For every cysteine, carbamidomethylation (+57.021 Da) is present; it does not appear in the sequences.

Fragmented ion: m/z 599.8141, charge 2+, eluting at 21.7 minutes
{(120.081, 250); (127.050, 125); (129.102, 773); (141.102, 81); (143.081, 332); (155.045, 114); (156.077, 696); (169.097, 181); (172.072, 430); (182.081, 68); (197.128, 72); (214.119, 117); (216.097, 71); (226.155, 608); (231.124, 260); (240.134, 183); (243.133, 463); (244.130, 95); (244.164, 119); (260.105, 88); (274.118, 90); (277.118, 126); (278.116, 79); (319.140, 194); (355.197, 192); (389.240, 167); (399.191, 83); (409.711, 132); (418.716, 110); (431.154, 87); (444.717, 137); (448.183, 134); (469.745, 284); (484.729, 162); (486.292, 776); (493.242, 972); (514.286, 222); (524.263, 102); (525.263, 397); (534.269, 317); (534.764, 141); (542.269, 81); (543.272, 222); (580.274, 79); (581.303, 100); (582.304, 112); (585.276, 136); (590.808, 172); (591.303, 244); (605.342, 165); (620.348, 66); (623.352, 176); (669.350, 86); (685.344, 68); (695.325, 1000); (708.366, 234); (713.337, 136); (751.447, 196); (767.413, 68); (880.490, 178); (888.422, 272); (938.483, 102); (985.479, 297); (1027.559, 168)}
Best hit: GNFEKHPKEL
Confidence: secure, 99%
Modified residues: none
Chemical formula: C54H83N15O16
Precursor mass error: -0.5 ppm
Backbone bonds with an ion: 8 of 9
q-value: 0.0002
Species: Homo sapiens
Neutral mass: 1197.614 Da
Residues whose order the peaks leave open: G1-N2
Peak identities: 695.325 (b6-H2O), 486.292 (y4), 226.155 (int. PK), 243.133 (y2-H2O), 172.072 (b2), 525.263 (b9-H2O^2), 534.269 (b9^2), 469.745 (b8^2), 120.081 (imm(F)), 591.303 (precursor-NH3^2), 514.286 (y8^2), 751.447 (y6), 319.140 (b3), 355.197 (int. PKE), 880.490 (y7), 623.352 (y5), 590.808 (precursor-H2O^2), 1027.559 (y8), 389.240 (y3), 605.342 (y5-H2O), 713.337 (b6), 448.183 (b4), 277.118 (int. FE), 155.045 (b2-NH3), 938.483 (b8), 431.154 (b4-NH3), 542.269 (int. FEKH), 685.344 (a6)

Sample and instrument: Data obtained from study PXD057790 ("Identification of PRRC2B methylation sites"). This sample is of Homo sapiens origin. The sample: strain: HEK 293T; extract: chymotrypsin digest. Protein cleavage by chymotrypsin. Setup: Q Exactive, HCD.